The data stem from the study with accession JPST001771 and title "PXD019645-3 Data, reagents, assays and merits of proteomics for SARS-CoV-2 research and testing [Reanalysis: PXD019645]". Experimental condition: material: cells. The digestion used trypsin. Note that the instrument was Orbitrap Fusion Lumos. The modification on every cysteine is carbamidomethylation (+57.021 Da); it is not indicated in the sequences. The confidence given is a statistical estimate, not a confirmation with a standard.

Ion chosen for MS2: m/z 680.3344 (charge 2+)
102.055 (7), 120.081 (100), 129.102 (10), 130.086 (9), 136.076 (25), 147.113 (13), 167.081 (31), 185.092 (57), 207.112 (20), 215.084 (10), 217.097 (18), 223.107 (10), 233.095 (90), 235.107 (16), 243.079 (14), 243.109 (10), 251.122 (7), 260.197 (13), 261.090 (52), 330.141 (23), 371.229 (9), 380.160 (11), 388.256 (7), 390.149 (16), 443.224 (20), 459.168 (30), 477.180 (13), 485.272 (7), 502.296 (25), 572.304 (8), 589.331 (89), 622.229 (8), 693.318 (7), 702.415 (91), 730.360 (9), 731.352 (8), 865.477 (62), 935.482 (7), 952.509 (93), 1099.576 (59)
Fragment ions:
102.055 → a1
120.081 → Imm-F
129.102 → y1-H2O
130.086 → y1-NH3
136.076 → Imm-Y
147.113 → y1
207.112 → internal FS-CO
217.097 → internal FS-H2O
233.095 → a2
235.107 → internal FS
243.079 → b2-H2O
243.109 → internal NQ
260.197 → y2
261.090 → b2
330.141 → internal SNQ
371.229 → y3-NH3
380.160 → a3
388.256 → y3
390.149 → b3-H2O
443.224 → internal LSNQ
477.180 → b4-H2O
485.272 → y4-NH3
502.296 → y4
572.304 → y5-NH3
589.331 → y5
702.415 → y6
865.477 → y7
935.482 → y8-NH3
952.509 → y8
1099.576 → y9
Top hit: EMFSYLSNQIK
Est. probability: 50%
Close rivals: EMFSYLSNQLK (prob. 50%)
I/L variants: identical fragment masses.